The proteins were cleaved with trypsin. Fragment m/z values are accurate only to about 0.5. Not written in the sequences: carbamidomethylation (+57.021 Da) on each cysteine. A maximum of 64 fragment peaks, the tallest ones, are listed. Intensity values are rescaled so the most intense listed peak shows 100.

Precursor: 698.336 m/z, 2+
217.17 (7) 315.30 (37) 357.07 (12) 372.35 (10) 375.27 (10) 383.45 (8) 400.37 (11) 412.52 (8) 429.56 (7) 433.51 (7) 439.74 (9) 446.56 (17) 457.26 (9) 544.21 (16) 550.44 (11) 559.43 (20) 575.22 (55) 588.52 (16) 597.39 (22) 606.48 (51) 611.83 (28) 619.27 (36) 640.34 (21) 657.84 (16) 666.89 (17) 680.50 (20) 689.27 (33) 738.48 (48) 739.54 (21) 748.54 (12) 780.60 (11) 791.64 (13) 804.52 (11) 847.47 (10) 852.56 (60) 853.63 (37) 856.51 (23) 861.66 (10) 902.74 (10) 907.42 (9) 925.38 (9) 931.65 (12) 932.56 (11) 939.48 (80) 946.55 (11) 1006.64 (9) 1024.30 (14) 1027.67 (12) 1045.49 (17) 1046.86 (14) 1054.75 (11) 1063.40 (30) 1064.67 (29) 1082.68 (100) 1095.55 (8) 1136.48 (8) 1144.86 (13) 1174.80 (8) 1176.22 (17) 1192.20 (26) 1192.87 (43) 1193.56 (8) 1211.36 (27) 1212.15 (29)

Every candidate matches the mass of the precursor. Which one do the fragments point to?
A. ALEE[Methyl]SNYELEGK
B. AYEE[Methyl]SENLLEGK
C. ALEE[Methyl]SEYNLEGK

It is A, ALEE[Methyl]SNYELEGK.

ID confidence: 85%
What each peak is: 575.22 (y(5)), 738.48 (y(6)), 852.56 (y(7)), 939.48 (y(8)), 1082.68 (y(9)), 1211.36 (y(10)), 606.48 (y(10)++), 457.26 (b(4)), 544.21 (b(5)), 1063.40 (b(9)), 1193.56 (y(10)-H2O), 640.34 (b(6)-H2O), 804.52 (b(7)-NH3), 1045.49 (b(9)-H2O), 1174.80 (b(10)-H2O), 689.27 (precursor-H2O++), 739.54 (y(6) isotope), 853.63 (y(7) isotope)